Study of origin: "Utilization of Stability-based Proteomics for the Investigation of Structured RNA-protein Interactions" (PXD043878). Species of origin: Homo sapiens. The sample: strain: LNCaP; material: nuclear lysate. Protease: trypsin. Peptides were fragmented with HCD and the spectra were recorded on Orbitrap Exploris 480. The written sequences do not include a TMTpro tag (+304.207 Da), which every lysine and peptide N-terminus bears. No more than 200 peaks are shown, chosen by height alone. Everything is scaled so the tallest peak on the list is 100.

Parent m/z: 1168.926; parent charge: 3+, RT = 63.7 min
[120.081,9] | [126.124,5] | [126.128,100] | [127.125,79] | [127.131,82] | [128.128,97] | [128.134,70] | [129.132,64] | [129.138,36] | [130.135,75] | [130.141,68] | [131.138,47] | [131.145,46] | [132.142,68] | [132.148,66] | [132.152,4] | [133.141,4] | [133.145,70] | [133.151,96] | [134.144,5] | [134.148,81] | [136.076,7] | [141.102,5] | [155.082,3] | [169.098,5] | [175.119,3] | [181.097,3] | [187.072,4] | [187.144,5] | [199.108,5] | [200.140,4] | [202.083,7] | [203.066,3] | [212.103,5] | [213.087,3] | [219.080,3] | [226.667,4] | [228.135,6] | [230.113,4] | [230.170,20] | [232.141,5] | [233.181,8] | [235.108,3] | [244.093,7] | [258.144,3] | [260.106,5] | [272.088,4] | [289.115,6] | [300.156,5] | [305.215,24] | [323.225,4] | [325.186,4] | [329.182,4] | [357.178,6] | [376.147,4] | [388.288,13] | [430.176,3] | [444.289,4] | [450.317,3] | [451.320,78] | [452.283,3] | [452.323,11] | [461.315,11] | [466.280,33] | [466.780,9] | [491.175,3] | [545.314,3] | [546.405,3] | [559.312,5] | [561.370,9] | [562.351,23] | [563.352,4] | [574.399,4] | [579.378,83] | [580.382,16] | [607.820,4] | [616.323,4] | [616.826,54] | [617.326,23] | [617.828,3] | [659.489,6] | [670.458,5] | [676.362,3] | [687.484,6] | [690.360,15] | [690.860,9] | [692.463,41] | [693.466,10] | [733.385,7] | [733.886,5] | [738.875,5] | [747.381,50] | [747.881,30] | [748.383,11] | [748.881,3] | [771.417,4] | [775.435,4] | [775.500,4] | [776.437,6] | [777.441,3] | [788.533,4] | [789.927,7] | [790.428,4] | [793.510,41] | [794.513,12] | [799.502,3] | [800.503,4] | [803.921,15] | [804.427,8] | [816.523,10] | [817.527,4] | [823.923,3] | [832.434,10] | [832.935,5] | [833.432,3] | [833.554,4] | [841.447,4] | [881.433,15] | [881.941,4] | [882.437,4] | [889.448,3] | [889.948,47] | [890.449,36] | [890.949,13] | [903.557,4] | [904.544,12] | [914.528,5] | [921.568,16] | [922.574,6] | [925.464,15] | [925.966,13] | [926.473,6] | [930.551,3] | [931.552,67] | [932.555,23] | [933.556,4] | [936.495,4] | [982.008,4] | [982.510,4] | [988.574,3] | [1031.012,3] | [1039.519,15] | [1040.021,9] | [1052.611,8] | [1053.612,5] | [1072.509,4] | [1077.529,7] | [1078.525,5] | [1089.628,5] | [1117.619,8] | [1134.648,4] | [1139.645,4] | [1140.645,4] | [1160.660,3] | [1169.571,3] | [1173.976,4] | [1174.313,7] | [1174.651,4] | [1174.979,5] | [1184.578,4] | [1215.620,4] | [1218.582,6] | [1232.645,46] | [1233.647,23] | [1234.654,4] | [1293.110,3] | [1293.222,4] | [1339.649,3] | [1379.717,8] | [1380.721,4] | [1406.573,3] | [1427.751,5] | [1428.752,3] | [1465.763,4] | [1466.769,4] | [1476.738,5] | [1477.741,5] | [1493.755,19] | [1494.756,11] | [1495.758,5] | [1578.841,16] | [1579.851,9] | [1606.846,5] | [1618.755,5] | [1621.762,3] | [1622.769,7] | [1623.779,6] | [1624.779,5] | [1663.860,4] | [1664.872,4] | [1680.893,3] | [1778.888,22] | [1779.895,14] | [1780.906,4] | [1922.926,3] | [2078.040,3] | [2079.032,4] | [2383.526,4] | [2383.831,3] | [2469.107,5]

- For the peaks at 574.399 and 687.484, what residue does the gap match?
  A gap of 113.085 fits leucine or isoleucine (L/I), residue mass 113.084.

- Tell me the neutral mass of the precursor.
  Result 3503.756 Da; calc: (m/z − 1.00728) × 3.

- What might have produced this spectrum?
  RLLEDGEDFNLGDALDSSNSMQTIQK (near certain)

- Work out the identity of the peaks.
  - reporter, 126.128
- reporter, 128.128
- reporter, 133.151
- y2+, 579.378
- reporter, 127.131
- reporter, 134.148
- reporter, 127.125
- y1+, 451.320
- reporter, 130.135
- reporter, 128.134
- reporter, 133.145
- reporter, 130.141
- reporter, 132.142
- b5+, 931.552
- reporter, 132.148
- reporter, 129.132
- b8++, 616.826
- b10++, 747.381
- reporter, 131.138
- b13++, 889.948
- reporter, 131.145
- b8+, 1232.645
- y4+, 793.510
- y3+, 692.463
- b13++ isotope, 890.449
- reporter, 129.138
- b5++, 466.280
- b10++ isotope, 747.881
- intact tag, 305.215
- b8++ isotope, 617.326
- y2-NH3+, 562.351
- b5+ isotope, 932.555
- b8+ isotope, 1233.647
- b13+, 1778.888
- b10+, 1493.755
- y2+ isotope, 580.382
- y5+, 921.568
- a11+, 1578.841
- b14++, 925.464
- b16++, 1039.519
- b13-NH3++, 881.433
- b11++, 803.921
- b9++, 690.360
- b13+ isotope, 1779.895
- b13++ 2nd isotope, 890.949
- b14++ isotope, 925.966
- y5-NH3+, 904.544
- y4+ isotope, 794.513
- b1+, 461.315
- b10++ 2nd isotope, 748.383
- y1+ isotope, 452.323
- b10+ isotope, 1494.756
- b4+, 816.523
- b12++, 832.434
- y3+ isotope, 693.466
- b9++ isotope, 690.860
- y2-H2O+, 561.370
- Imm-F, 120.081
- b5++ isotope, 466.780
- b16++ isotope, 1040.021
- a11+ isotope, 1579.851
- y6+, 1052.611
- b7+, 1117.619
- b9+, 1379.717
- b11++ isotope, 804.427
- internal SN, 202.083
- internal GDA, 244.093
- internal SSN, 289.115
- b14++ 2nd isotope, 926.473
- b20-NH3++, 1218.582
- b3+, 687.484
- y5+ isotope, 922.574
- internal NL, 228.135
- internal LGDA, 357.178
- a3+, 659.489
- b5-NH3+, 914.528
- b11+, 1606.846
- y10+, 1427.751
- b10-NH3++, 738.875
- a7+, 1089.628
- y6+ isotope, 1053.612
- b7++, 559.312
- b10-NH3+ isotope, 1477.741
- b3-NH3+, 670.458
- b10-NH3+, 1476.738
- internal QT-H2O, 212.103
- internal DAL, 300.156
- reporter, 126.124
- internal MQ, 260.106
- reporter, 134.144
- b12++ isotope, 832.935
- b10+ 2nd isotope, 1495.758
- a10+ isotope, 1466.769
- internal SSNS, 376.147
- b16+ isotope, 2079.032
- b13-NH3++ 2nd isotope, 882.437
- y7+, 1139.645
- b8+ 2nd isotope, 1234.654
- y5-H2O+, 903.557
- b15++ isotope, 982.510
- internal NL-CO, 200.140
- y2-NH3+ isotope, 563.352
- internal GE, 187.072
- b9+ isotope, 1380.721
- b5+ 2nd isotope, 933.556
- b2+, 574.399
- b4+ isotope, 817.527
- b13-NH3++ isotope, 881.941
- internal QT, 230.113
- b8-NH3+, 1215.620
- b15++, 982.008
- b12+, 1663.860
- b13+ 2nd isotope, 1780.906
- b8-H2O++, 607.820
- a4+, 788.533
- b12+ isotope, 1664.872
- reporter, 132.152
- a10+, 1465.763
- y4-H2O+, 775.500
- y7+ isotope, 1140.645
- reporter, 133.141
- internal DS, 203.066
- b16-NH3++, 1031.012
- b12++ 2nd isotope, 833.432
- b16+, 2078.040
- b6+, 988.574
- y5-H2O++, 452.283
- internal SM, 219.080
- b4-NH3+, 799.502
- y10+ isotope, 1428.752
- b12-NH3++, 823.923
- a2+, 546.405
- b8++ 2nd isotope, 617.828
- b10++ 3rd isotope, 748.881

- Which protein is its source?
  Keratin, type I cytoskeletal 18 (KRT18, P05783), residues 382 to 407.